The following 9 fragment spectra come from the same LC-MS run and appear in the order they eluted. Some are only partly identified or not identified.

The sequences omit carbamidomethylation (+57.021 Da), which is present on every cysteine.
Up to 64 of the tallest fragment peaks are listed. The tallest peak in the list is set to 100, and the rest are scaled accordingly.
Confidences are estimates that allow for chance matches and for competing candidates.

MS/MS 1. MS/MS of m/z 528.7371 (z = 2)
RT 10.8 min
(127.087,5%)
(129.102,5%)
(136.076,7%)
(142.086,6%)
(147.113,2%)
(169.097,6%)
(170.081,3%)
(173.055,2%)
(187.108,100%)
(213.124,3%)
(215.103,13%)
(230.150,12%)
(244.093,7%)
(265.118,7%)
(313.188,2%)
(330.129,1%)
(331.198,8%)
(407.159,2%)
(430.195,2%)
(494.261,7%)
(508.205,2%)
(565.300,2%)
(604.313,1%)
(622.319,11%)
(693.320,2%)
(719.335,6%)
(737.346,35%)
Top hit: unknown

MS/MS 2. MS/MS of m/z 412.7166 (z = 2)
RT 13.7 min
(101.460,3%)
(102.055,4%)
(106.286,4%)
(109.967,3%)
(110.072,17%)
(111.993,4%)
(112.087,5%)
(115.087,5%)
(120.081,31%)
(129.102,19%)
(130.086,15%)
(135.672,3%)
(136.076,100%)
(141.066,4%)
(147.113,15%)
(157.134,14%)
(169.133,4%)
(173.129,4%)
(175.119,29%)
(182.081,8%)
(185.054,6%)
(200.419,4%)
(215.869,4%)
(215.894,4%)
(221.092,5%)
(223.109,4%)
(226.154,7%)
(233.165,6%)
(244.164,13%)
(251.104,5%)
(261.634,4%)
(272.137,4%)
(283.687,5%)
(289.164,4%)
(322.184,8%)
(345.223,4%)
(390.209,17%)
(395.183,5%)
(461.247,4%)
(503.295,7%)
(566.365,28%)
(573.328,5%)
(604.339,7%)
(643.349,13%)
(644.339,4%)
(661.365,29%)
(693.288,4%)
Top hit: YGTLTNR
Confidence: probable, 95%
Alternatives: n/a
Mods: none | Elemental formula: C35H57N11O12 | Error: -0.2 ppm | Intensity explained: 47% | Bonds covered: 6 of 6 | Stretches of unproven order: none
Fragment matches:
immonium Y	136.076
y1	175.119
y6	661.365
y3	390.209
y6-H2O	643.349
y6-H2O++	322.184
y4	503.295
y5	604.339
immonium R-NH3	112.087
b2	221.092
y6-NH3	644.339
y2-NH3	272.137
y2	289.164

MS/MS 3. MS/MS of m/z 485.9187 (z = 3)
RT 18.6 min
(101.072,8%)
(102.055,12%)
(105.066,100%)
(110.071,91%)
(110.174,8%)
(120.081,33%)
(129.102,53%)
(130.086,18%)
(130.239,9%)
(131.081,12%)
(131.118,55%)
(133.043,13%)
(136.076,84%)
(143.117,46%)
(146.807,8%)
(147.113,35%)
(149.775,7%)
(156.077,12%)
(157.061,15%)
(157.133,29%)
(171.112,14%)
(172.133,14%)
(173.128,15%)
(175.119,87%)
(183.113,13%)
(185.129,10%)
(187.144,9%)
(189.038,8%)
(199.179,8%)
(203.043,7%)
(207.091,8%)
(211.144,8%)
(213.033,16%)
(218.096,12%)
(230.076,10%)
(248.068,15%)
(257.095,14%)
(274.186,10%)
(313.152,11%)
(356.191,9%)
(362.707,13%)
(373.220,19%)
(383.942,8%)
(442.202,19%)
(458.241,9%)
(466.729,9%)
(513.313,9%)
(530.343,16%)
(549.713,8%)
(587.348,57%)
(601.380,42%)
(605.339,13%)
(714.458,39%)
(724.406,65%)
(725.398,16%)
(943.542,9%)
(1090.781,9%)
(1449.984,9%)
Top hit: no confident match

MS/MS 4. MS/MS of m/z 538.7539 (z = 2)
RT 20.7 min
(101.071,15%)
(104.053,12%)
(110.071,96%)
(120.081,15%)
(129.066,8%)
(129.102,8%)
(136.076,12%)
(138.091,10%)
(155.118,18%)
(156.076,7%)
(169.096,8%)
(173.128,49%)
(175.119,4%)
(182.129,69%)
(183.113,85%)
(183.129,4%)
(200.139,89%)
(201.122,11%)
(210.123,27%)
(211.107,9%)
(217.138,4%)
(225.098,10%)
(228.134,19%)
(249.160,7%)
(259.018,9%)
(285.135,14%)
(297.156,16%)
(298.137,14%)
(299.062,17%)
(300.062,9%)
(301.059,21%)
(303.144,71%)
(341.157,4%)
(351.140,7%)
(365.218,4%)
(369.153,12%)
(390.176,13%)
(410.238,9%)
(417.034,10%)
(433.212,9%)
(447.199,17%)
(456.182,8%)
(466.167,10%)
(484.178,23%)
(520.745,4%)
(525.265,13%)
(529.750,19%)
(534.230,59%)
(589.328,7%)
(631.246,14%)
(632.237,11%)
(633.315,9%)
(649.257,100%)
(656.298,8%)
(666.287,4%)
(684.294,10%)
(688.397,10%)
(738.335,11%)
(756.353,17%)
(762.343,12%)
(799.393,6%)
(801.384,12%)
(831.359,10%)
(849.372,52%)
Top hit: not identified

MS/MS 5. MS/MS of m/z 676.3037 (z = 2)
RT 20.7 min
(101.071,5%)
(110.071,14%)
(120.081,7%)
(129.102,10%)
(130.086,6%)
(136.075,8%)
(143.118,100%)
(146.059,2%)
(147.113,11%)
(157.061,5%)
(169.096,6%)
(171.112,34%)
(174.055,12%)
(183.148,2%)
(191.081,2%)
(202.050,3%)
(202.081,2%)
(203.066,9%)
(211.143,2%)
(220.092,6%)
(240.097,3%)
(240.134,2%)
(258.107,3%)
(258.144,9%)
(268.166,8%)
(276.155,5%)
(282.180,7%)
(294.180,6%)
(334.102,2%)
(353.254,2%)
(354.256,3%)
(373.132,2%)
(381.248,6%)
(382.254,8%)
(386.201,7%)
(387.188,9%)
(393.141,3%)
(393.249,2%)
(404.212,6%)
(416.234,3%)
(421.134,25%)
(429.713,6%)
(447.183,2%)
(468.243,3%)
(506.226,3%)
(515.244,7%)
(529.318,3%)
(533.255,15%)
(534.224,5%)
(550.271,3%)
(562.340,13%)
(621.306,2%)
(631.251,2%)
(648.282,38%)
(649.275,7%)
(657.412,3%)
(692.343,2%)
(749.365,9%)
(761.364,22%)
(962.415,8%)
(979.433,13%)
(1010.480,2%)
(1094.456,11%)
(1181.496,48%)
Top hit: unassigned

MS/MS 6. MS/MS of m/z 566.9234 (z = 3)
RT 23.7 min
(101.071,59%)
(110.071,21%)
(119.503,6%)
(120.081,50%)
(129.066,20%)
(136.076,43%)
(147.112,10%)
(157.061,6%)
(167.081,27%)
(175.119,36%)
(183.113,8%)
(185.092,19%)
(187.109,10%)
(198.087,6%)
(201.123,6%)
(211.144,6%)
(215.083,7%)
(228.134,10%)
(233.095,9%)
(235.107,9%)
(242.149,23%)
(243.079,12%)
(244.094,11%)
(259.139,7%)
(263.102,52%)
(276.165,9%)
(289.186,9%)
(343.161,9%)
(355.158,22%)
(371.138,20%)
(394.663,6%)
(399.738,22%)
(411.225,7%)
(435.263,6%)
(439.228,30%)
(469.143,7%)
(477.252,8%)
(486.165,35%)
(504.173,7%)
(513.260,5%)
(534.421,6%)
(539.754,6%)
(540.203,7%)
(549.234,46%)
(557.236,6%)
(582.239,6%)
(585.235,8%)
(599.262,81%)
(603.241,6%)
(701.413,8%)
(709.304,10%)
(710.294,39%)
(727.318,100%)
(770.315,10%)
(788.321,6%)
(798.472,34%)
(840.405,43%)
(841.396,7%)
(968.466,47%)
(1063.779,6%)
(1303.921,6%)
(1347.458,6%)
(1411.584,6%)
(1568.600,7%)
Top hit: EMQDVQGALQCYTR
Confidence: confident, 99%
Alternatives: n/a
Mods: only the fixed ones | Elemental formula: C69H111N21O25S2 | Error: -1.0 ppm | Intensity explained: 61% | Bonds covered: 10 of 13 | Stretches of unproven order: E1-D4
Fragment matches:
y5	727.318
y4	599.262
immonium Q	101.071
y8	968.466
y6	840.405
immonium Y	136.076
y5-NH3	710.294
y1	175.119
b4-H2O	486.165
y3	439.228
internal LQ	242.149
y5-H2O++	355.158
b3-H2O	371.138
internal GA	129.066
b2-H2O	243.079
internal QD	244.094
b7-H2O	770.315
internal VQ	228.134
y5-H2O	709.304
y2	276.165
internal QDV	343.161
a2	233.095
b5-H2O	585.235
b4	504.173
y2-NH3	259.139
y9-H2O++	539.754
y4-NH3	582.239
b7	788.321
b5	603.241

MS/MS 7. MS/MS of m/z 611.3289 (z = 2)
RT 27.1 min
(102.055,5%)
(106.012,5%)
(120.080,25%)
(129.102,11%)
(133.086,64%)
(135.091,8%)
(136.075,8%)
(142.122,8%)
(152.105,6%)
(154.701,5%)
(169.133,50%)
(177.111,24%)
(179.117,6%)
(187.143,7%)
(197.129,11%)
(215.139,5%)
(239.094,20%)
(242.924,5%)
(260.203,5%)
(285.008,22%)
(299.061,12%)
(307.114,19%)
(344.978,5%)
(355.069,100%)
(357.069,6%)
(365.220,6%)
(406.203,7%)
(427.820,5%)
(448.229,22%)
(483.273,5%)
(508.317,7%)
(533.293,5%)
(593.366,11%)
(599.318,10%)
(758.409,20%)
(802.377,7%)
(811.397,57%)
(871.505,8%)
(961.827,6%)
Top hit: LTPVPDSFFAK
Confidence: likely, 80%
Alternatives: n/a
Fragment matches:
y7	811.397
immonium F	120.080
y1-H2O	129.102
b2-H2O	197.129
y5	599.318
a2	187.143
b5	508.317
y7++	406.203
y3	365.220
b2	215.139

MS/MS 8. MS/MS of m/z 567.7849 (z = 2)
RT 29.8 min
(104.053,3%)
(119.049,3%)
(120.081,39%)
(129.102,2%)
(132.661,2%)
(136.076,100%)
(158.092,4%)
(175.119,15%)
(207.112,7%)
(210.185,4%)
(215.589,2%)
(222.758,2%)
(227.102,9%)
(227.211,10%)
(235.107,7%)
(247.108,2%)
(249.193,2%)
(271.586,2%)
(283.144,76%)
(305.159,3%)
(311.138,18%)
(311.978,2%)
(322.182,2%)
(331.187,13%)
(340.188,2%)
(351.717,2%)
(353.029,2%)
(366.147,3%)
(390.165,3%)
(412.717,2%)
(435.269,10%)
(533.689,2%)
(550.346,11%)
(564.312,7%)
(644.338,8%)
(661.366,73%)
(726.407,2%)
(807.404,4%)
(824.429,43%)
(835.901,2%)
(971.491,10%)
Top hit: no confident match

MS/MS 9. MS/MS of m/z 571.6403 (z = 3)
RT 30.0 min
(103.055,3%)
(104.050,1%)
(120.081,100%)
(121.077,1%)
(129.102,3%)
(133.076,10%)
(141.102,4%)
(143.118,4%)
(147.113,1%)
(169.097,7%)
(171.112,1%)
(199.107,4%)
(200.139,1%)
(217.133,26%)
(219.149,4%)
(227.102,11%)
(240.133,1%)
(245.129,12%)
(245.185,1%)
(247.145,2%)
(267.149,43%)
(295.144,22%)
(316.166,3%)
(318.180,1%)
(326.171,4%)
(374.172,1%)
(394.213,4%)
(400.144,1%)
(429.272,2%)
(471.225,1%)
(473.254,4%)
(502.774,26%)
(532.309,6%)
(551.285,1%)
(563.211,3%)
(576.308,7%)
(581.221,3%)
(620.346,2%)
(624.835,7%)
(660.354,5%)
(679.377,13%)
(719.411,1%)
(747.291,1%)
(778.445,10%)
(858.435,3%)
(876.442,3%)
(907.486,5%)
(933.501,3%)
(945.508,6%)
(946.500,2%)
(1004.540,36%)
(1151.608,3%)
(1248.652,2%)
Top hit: not identified

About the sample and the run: Peptides were produced with trypsin as the protease. The instrument in this experiment was Q Exactive.